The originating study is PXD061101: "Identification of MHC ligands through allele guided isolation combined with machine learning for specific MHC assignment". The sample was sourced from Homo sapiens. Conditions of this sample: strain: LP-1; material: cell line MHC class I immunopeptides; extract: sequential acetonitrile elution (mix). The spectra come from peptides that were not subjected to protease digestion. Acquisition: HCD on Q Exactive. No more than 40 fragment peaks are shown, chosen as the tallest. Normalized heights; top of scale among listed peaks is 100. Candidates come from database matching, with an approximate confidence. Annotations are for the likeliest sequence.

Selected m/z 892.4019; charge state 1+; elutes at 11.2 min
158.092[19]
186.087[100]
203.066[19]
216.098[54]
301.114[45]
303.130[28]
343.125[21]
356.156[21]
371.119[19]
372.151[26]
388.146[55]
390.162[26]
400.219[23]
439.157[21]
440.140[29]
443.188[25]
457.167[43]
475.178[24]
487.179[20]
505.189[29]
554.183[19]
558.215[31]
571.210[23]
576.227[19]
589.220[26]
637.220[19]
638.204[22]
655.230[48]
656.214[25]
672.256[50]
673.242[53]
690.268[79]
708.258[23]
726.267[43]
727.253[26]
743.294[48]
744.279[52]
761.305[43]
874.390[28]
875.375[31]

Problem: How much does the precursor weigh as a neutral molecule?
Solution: 891.395 Da, found by subtracting 1.00728 from the m/z and multiplying the difference by 1.

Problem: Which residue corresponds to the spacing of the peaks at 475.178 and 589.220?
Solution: The residue mass of asparagine (N) is 114.043, which matches the gap of 114.042.

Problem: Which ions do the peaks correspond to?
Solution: 186.087 is b2 +NA, 301.114 is b3 +D, 388.146 is b4 +S, 475.178 is b5 +S, 589.220 is b6 +N, 690.268 is b7 +T, 761.305 is b8 +A, 400.219 is y4-H2O, 371.119 is b4-NH3, 457.167 is b5-H2O, 571.210 is b6-H2O, 672.256 is b7-H2O, 673.242 is b7-NH3, 743.294 is b8-H2O, 744.279 is b8-NH3, 158.092 is a2, 874.390 is p-H2O, 875.375 is p-NH3, 203.066 is int DS, 216.098 is int NT, 303.130 is int SNT, 390.162 is int SSNT

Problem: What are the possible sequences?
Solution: NADSSNTAL 99%

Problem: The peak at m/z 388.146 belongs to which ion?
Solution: That peak, m/z 388.146, is b4: the first 4 residues (NADS), charge 1+.

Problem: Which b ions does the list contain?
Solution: b2, b3, b4, b5, b6, b7 and b8.